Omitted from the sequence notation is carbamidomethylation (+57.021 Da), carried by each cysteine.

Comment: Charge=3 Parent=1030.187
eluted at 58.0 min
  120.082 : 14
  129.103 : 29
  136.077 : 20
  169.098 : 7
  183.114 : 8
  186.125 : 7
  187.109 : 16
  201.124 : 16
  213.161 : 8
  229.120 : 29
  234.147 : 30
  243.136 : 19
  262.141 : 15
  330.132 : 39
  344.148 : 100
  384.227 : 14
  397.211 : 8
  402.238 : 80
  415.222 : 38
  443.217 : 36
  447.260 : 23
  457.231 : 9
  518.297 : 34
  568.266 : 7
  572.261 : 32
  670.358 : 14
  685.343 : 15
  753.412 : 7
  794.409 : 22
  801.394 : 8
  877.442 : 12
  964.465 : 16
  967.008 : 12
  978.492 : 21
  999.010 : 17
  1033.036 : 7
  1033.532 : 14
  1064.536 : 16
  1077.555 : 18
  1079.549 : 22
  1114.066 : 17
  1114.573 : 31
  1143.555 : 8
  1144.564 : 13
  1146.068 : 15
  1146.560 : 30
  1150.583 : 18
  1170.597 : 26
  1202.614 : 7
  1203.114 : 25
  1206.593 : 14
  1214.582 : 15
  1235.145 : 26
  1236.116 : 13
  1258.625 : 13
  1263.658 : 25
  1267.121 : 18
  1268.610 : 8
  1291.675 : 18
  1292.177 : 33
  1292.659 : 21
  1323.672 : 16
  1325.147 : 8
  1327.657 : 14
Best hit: IDDVLELYMGIRDIDLATTM(+15.99)FEAGKDK
Confidence: 99%
Other contenders: none found
Elemental formula: C135H218N32O46S2
Calculated monoisotopic mass: 3087.5144 Da
Matched intensity: 62%
Protein match: PDZ domain-containing protein GIPC2 (GIPC2, Q8TF65)
Protein's organism: Homo sapiens
Precursor neutral mass: 3087.539 Da
Residues the ladder does not order: I1-D2, G10-D15, A17-M20, F21-E22, G24-K25, D26-K27
What each peak is:
| m/z | ion |
|---|---|
| 120.082 | Imm-F |
| 129.103 | y1-H2O |
| 136.077 | Imm-Y |
| 187.109 | y3-NH3^2 |
| 201.124 | a2 |
| 229.120 | b2 |
| 262.141 | y2 |
| 330.132 | int DDV |
| 344.148 | b3 |
| 415.222 | a4 |
| 443.217 | b4 |
| 447.260 | y4 |
| 457.231 | int DVLE |
| 518.297 | y5 |
| 685.343 | b6 |
| 794.409 | y7 |
| 877.442 | y8-CH4SO |
| 967.008 | y18-CH4SO^2 |
| 978.492 | y9-CH4SO |
| 999.010 | y18^2 |
| 1064.536 | y19^2 |
| 1079.549 | y10-CH4SO |
| 1114.066 | y20-CH4SO^2 |
| 1114.573 | y20-CH4SO^2+i |
| 1146.068 | y20^2 |
| 1146.560 | y20^2+i |
| 1150.583 | y11-CH4SO |
| 1202.614 | y21^2 |
| 1214.582 | y11 |
| 1258.625 | y22-NH3^2 |
| 1267.121 | y22^2 |
| 1291.675 | y23-CH4SO^2 |
| 1292.177 | y23-CH4SO^2+i |
| 1323.672 | y23^2 |
| 1327.657 | y12 |

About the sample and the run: The sample originates from Homo sapiens. Protease used: trypsin. Which fragmentation method? HCD.